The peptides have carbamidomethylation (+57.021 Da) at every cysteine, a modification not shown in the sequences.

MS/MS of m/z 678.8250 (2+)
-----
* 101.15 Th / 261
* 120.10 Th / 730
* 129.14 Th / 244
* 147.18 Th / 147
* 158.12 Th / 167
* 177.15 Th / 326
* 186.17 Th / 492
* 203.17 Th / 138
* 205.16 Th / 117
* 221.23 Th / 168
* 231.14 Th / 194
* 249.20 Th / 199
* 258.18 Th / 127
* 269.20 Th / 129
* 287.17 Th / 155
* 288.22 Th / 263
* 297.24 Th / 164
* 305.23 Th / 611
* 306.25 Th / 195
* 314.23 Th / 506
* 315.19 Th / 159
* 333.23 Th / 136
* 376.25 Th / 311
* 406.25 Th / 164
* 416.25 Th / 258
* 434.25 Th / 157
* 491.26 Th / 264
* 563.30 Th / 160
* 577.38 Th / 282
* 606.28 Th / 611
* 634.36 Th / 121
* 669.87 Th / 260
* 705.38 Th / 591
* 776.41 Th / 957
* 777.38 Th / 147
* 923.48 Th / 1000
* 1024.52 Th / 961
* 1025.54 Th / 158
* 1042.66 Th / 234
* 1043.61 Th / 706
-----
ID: GAGFTFAVDDTQK, probability 0.99
Modified residues: none; Elemental formula: C60H89N15O21; Error: -0.2 ppm; Intensity explained: 72%; Bonds covered: 10 of 12; Observed mass: 1355.635 Da; Order not fixed by the main ion series: G1-A2, T11-Q12
Explained peaks: y8 923.48, y9 1024.52, y7 776.41, immonium F 120.10, a4 305.23, y5 606.28, y6 705.38, b3 186.17, y3 376.25, y10-H2O²⁺ 577.38, y4 491.26, a2 101.15, precursor-H2O²⁺ 669.87, b5-H2O 416.25, b2 129.14, a3 158.12, a5 406.25, b6-H2O 563.30, y9 iso1 1025.54, b5 434.25, y7 iso1 777.38, y1 147.18, b4 333.23, y2-NH3 258.18, b7-H2O 634.36

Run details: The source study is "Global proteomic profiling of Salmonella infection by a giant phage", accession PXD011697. Sample conditions: organism: Salmonella enterica serovar Typhimurium; material: cells; medium: M9CA medium with glucose. The enzyme used for digestion was trypsin. Run on Orbitrap Fusion Lumos. Fragment tolerance: 0.5 m/z.